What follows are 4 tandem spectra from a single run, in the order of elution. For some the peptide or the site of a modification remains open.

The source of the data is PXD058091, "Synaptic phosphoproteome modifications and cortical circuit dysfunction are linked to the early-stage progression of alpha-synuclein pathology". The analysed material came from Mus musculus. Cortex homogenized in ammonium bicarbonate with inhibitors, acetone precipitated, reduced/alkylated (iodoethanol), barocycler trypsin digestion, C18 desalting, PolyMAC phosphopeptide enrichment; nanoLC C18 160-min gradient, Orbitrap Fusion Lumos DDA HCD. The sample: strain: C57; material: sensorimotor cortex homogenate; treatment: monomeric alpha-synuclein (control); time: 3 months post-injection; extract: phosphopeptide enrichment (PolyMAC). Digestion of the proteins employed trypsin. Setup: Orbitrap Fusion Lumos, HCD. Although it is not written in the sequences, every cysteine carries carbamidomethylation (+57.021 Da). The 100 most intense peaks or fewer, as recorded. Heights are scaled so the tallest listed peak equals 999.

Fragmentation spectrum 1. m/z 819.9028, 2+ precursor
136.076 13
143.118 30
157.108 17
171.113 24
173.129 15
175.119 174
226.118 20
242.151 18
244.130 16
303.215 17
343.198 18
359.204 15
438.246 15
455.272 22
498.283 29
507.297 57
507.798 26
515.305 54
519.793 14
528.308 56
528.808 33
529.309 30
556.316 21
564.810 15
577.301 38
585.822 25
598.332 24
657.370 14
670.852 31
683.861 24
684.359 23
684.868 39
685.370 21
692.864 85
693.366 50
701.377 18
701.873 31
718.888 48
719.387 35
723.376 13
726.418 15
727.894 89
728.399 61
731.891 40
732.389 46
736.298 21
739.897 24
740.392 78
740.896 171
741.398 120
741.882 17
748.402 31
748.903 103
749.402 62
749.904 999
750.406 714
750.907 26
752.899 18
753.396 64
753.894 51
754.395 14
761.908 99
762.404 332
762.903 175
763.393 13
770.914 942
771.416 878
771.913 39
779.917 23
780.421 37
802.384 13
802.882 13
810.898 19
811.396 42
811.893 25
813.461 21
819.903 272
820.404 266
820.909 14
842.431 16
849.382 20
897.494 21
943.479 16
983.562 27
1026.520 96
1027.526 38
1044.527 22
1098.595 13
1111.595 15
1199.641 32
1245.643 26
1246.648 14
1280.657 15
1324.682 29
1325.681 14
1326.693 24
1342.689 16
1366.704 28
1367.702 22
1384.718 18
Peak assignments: y1 +R 175.119, y4 +PSR 515.305, y9^2 577.301, b2 +GL 171.113, b3 +A 242.151, b8 842.431, b9 +T 943.479, y1-18 157.108, y4-17 498.283, y5-98 598.332, y9-98^2 528.308, y10-98^2 585.822, b10-98 1026.520, b13-98 1366.704, b13-98^2 683.861, a2 143.118, precursor-98^2 770.914, precursor-18^2 810.898, precursor-17^2 811.396, precursor^2 819.903, internal-TRT 359.204, y9-98^2 13C 528.808, y9-98^2 13C2 529.309, b13-98^2 13C 684.359, precursor-98^2 13C 771.416, precursor-98^2 13C2 771.913, precursor-17^2 13C 811.893, precursor^2 13C 820.404, precursor^2 13C2 820.909, b10-98 13C 1027.526, b13-98 13C 1367.702
First choice: GLAEDVTRTT[Phospho]PSRR (95%)
Mods: phosphorylation on T10
Formula: C63H112N23O26P
Monoisotopic mass: 1637.7886 Da
Intensity explained: 43%
Protein match: Paralemmin-1 (Palm, Q9Z0P4)

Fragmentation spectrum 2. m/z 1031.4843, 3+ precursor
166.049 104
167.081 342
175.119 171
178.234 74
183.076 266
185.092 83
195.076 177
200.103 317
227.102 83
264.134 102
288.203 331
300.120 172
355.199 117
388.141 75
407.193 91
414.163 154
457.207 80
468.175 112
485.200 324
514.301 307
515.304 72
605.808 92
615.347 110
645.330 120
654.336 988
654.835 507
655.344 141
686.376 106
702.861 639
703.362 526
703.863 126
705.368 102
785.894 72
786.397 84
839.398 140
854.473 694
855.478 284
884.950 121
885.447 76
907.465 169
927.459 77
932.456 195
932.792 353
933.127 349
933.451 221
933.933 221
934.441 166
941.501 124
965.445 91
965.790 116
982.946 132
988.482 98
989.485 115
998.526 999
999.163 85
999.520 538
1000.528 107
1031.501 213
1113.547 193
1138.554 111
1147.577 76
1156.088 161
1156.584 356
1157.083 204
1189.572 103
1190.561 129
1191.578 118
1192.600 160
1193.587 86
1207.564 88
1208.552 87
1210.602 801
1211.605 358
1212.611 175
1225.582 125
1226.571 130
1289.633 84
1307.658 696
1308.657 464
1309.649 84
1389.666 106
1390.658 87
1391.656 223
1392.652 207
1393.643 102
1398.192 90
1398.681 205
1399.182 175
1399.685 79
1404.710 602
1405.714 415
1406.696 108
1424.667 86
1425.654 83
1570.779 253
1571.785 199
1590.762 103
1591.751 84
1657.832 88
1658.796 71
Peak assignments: y1 +R 175.119, y2 +I 288.203, y4 +PE 514.301, y5 +T 615.347, y6 +A 686.376, y8 +PA 854.473, y9 +S 941.501, y10 +G 998.526, y11 +D 1113.547, y12 +P 1210.602, y12^2 605.808, y13 +P 1307.658, y13^2 654.336, y14 +P 1404.710, y14^2 702.861, b2 +AQ 200.103, b14 1424.667, y12-18 1192.600, y12-17 1193.587, y13-18 1289.633, y13-18^2 645.330, y16-98 1570.779, y16-98^2 785.894, y17-98 1657.832, y18-17^2 933.933, y23-98^2 1156.088, y28-98^2 1398.192, b2-17 183.076, b16-98 1590.762, b25-98^2 1190.561, internal-PS-18 167.081, internal-PS 185.092, internal-PE 227.102, internal-PSD 300.120, internal-PEK 355.199, internal-PPPD 407.193, internal-PSDN 414.163, internal-PSDNA 485.200, y4 13C 515.304, y13^2 13C 654.835, y14^2 13C 703.362, y14^2 13C2 703.863, y16-98^2 13C 786.397, y8 13C 855.478, y18-17^2 13C 934.441, y10 13C 999.520, y10 13C2 1000.528, y23-98^2 13C 1156.584, y23-98^2 13C2 1157.083, y12 13C 1211.605, y12 13C2 1212.611, y13 13C 1308.657, y14 13C 1405.714, y16-98 13C 1571.785
First choice: AQPSDNAPEKGNKSPS[Phospho]PPPDGSPAATPEIR (95%)
Mods: phosphorylation on S16
Formula: C127H203N38O50P
Monoisotopic mass: 3091.4248 Da
Intensity explained: 72%
Protein match: Myc box-dependent-interacting protein 1 (Bin1, O08539)

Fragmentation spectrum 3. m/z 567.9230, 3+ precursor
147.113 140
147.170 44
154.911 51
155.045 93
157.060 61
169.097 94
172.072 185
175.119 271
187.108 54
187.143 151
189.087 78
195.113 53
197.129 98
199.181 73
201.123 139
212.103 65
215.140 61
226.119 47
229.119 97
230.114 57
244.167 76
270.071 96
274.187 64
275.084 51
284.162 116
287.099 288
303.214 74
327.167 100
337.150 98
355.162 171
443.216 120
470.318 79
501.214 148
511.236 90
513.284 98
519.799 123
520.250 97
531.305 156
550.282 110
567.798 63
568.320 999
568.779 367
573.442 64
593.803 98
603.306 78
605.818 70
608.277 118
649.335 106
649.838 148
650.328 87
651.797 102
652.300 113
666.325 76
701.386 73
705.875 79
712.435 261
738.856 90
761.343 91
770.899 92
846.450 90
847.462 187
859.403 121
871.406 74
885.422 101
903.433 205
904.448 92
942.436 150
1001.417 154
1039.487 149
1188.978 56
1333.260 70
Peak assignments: y1 +R 175.119, y2 +K 303.214, y4 +PM 531.305, y8 1001.417, y8^2 501.214, y10^2 +TI 608.277, y11^2 +S 651.797, b2 +GN 172.072, b3 +D 287.099, y6-98 701.386, y8-98 903.433, b2-17 155.045, b3-17 270.071, y11^2 13C 652.300
First choice: GNDLSTISDTS[Phospho]PMKR (85%); else GNDLSTISDT[Phospho]SPMKR (15%)
Mods: phosphorylation on S11
Formula: C65H113N20O29PS
Monoisotopic mass: 1700.7441 Da
Intensity explained: 24%
Protein match: Voltage-dependent P/Q-type calcium channel subunit alpha-1A (Cacna1a, P97445)

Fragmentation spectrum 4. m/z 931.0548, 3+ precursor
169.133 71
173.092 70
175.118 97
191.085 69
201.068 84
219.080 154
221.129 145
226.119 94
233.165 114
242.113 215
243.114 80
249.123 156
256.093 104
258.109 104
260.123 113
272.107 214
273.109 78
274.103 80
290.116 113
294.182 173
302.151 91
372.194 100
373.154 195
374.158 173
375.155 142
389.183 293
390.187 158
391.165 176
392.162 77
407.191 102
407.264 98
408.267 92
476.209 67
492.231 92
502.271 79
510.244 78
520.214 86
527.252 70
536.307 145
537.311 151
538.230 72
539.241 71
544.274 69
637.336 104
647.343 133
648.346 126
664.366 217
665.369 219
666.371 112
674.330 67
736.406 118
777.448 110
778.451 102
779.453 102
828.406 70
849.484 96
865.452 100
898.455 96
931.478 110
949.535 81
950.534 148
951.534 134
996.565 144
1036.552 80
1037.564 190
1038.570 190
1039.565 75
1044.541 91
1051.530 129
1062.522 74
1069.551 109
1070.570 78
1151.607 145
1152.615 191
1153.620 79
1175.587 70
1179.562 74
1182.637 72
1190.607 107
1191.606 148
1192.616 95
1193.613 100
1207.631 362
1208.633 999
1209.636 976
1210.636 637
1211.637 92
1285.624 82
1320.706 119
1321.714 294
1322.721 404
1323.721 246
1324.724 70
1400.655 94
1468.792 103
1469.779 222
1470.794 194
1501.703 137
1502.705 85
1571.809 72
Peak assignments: y1 +R 175.118, y5 637.336, y6 +V 736.406, y7 +E 865.452, y8 +W 1051.530, y10 +SF 1285.624, y11 +D 1400.655, y12 +T 1501.703, b3 +[Acetyl]-SGS 274.103, b3-18 256.093, y12 13C 1502.705
First choice: [Acetyl]-SGSY[Phospho]DEASEEITDSFWEVGNYKR (50%); else [Acetyl]-SGSYDEAS[Phospho]EEITDSFWEVGNYKR (20%); else [Acetyl]-S[Phospho]GSYDEASEEITDSFWEVGNYKR (10%); else [Acetyl]-SGS[Phospho]YDEASEEITDSFWEVGNYKR (5%)
Protein match: Protein kinase C and casein kinase substrate in neurons protein 1 (Pacsin1, Q61644)